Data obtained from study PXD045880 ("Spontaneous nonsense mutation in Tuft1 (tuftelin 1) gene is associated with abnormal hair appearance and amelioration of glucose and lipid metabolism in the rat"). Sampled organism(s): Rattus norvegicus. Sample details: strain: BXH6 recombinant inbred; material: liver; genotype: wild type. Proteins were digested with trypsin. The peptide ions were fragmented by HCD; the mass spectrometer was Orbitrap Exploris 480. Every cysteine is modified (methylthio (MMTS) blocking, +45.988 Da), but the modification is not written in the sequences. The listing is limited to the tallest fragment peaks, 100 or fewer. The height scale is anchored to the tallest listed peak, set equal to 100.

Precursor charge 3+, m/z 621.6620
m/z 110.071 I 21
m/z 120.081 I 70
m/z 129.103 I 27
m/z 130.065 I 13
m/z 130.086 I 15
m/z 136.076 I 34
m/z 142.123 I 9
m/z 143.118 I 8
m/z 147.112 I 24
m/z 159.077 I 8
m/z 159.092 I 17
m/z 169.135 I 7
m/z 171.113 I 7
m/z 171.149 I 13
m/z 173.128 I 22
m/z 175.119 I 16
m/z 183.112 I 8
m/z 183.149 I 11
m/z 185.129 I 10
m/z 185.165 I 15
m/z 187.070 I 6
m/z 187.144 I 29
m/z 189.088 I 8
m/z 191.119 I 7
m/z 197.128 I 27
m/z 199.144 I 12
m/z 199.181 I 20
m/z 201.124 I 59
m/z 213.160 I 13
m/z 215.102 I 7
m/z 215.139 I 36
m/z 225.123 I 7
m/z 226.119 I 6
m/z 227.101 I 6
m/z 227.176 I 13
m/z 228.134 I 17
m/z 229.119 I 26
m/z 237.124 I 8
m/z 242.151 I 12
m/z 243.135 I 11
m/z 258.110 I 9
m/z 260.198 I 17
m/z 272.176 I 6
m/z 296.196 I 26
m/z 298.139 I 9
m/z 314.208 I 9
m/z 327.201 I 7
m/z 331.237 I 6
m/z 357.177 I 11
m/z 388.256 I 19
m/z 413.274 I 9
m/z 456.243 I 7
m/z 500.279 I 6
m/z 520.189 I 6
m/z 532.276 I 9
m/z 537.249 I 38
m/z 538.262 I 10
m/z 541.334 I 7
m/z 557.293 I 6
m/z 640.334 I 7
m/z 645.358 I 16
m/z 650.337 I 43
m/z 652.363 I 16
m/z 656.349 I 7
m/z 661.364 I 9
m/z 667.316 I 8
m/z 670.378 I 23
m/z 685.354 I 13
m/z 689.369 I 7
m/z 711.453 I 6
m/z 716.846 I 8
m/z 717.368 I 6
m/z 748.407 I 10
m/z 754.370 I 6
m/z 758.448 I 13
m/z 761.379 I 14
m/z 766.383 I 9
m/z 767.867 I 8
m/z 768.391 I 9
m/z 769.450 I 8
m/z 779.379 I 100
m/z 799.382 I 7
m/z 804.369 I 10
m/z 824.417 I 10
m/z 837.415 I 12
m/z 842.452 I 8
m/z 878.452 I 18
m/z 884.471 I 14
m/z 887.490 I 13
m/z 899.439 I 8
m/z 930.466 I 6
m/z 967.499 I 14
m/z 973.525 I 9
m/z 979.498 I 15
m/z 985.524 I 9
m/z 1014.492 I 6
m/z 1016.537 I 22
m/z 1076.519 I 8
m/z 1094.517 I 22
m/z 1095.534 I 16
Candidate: ITVVQEVDTVEICGALK
Conf.: 99%
PTMs: only the fixed ones | Molecular formula: C80H139N19O27S2 | Precursor mass error: +6.0 ppm | Explained intensity: 44% | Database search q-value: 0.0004 | Species: Rattus norvegicus
What each peak is:
y(1) 147.112
y(2) 260.198
y(3) 331.237
y(4) 388.256
y(5) 537.249
y(6) 650.337
y(7) 779.379
y(8) 878.452
y(9) 979.498
y(10) 1094.517
b(2) 215.139
b(3) 314.208
b(4) 413.274
b(5) 541.334
b(6) 670.378
b(7) 769.450
b(8) 884.471
b(9) 985.524
y(1)-H2O 129.103
y(1)-NH3 130.086
y(7)-H2O 761.379
y(10)-H2O 1076.519
y(13)-H2O^2 716.846
y(14)-H2O^2 766.383
b(2)-H2O 197.128
b(3)-H2O 296.196
b(6)-H2O 652.363
b(9)-H2O 967.499
a(2) 187.144
internal GAL 242.151
internal VVQ 327.201
internal VQE 357.177
internal VVQE 456.243